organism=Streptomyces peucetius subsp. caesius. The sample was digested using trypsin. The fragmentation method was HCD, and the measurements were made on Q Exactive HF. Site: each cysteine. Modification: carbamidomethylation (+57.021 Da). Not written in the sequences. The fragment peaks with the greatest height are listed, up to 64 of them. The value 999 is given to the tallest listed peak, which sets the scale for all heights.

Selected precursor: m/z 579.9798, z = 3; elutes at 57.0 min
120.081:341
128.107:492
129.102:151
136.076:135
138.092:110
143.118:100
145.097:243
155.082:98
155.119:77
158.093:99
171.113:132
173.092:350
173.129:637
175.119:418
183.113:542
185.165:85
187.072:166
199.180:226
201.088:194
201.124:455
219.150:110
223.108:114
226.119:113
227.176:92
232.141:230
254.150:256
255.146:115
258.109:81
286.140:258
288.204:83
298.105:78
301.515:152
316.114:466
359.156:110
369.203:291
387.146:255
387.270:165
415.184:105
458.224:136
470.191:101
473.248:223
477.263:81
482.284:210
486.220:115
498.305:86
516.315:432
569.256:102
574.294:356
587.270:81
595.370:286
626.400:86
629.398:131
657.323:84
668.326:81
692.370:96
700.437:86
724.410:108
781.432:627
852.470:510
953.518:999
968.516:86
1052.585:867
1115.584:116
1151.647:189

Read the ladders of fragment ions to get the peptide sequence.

Given a precursor m/z of 579.9798 and a charge of 3+, the neutral mass equals 1736.918 Da.

y series from the C-terminal end, starting value H2O + H+ (19.018):
y1 175.119: +156.101 = R
y2 232.141: +57.022 = G
y3 369.203: +137.062 = H
y4 482.284: +113.081 = L/I
y5 595.370: +113.086 = L/I
y6 724.410: +129.040 = E
y7 781.432: +57.022 = G
y8 852.470: +71.038 = A
y9 953.518: +101.048 = T
y10 1052.585: +99.067 = V
y11 1151.647: +99.062 = V
Subtract the last y ion from the whole peptide (MH+): 586.28 = residues not identified by this step

b ladder (N-terminus first), start = proton (1.007):
b2 201.124: +200.117 = a gap, perhaps L/I + S, or T + V
b? 587.270: +386.146 = residues not identified by this step

From these steps alone: [gap 200.117][gap 386.146]VVTAGELLHGR. L = Leu or Ile.

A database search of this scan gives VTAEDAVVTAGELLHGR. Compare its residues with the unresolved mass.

200.117 Da is VT, whose residues add up to 200.116.
386.146 Da is AEDA, whose residues add up to 386.144.
Peptide mass: 1736.906 Da (calculated).

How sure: secure, 99%
Fragment matches:
175.12  y1
232.14  y2
369.20  y3
482.28  y4
595.37  y5
724.41  y6
781.43  y7
852.47  y8
953.52  y9
477.26  y9++
1052.59  y10
1151.65  y11
201.12  b2
587.27  b6
158.09  y1-NH3
183.11  b2-H2O
254.15  b3-H2O
569.26  b6-H2O
668.33  b7-H2O
173.13  a2
143.12  internal AV-CO
145.10  internal TA-CO
155.08  internal TA-H2O
171.11  internal AV
173.09  internal TA
187.07  internal DA
199.18  internal LL-CO
201.09  internal AE
227.18  internal LL
258.11  internal AGE
286.14  internal DAV
298.11  internal AED-H2O
316.11  internal AED
359.16  internal TAGE
415.18  internal EDAV